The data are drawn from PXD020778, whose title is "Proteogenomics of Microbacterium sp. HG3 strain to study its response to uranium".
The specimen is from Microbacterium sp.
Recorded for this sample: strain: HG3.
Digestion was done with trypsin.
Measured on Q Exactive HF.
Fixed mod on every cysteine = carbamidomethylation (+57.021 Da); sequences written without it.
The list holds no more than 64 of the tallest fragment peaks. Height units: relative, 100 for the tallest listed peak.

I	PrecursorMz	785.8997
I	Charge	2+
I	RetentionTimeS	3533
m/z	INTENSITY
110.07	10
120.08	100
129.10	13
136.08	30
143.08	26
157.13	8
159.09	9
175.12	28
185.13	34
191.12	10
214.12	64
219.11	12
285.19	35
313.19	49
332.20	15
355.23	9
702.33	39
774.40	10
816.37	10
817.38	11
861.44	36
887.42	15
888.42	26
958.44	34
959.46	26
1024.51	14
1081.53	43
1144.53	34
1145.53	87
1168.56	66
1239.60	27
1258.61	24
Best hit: LAFASGYSSAALQER (confidence 99%)
Mods: none
Formula: C69H107N19O23
Calculated monoisotopic mass: 1569.7787 Da
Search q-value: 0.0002
Explained peaks: 120.08 immonium F, 136.08 immonium Y, 143.08 AA internal, 157.13 a2, 175.12 y1, 185.13 b2, 191.12 AF-28 internal, 219.11 AF internal, 313.19 ALQ internal, 332.20 b3, 861.44 y8, 1024.51 y9, 1081.53 y10, 1168.56 y11, 1239.60 y12